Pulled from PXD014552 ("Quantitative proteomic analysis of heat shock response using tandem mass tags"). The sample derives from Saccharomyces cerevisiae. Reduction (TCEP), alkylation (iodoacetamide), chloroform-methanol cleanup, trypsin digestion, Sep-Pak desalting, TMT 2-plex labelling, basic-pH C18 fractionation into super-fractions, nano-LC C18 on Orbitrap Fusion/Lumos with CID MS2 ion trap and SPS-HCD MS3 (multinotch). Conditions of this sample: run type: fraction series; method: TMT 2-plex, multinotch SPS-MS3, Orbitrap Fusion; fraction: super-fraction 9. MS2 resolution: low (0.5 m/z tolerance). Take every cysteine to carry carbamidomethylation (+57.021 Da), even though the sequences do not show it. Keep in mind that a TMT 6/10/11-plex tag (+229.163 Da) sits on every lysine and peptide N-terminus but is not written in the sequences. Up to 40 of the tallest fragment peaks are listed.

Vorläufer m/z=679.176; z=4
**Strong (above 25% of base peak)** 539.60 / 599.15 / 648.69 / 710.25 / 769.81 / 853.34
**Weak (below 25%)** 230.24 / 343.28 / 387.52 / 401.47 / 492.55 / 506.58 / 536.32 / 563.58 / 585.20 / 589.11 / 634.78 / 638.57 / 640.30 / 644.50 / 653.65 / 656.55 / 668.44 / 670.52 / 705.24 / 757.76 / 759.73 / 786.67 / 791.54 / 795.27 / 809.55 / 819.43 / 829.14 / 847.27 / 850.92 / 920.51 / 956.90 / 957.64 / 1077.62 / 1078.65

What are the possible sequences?
LTKPINAVIEVPSKCK (99%)

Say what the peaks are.
m/z 343.28: b1
m/z 401.47: b3++
m/z 506.58: b5++
m/z 536.32: y2
m/z 539.60: y5++
m/z 563.58: b6++
m/z 589.11: y6++
m/z 599.15: b7++
m/z 638.57: y13+++
m/z 648.69: b8++
m/z 653.65: y7++
m/z 705.24: b9++
m/z 710.25: y8++
m/z 757.76: y14+++
m/z 759.73: y9++
m/z 769.81: b10++
m/z 791.54: y15+++
m/z 795.27: y10++
m/z 819.43: b11++
m/z 1077.62: y5
m/z 1078.65: y5 isotope

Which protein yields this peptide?
Protein SCP160 (SCP160, P06105), residues 174 to 189.

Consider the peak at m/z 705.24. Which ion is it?
The signal at m/z 705.24 is annotated b9++: the first 9 residues (LTKPINAVI), charge 2+.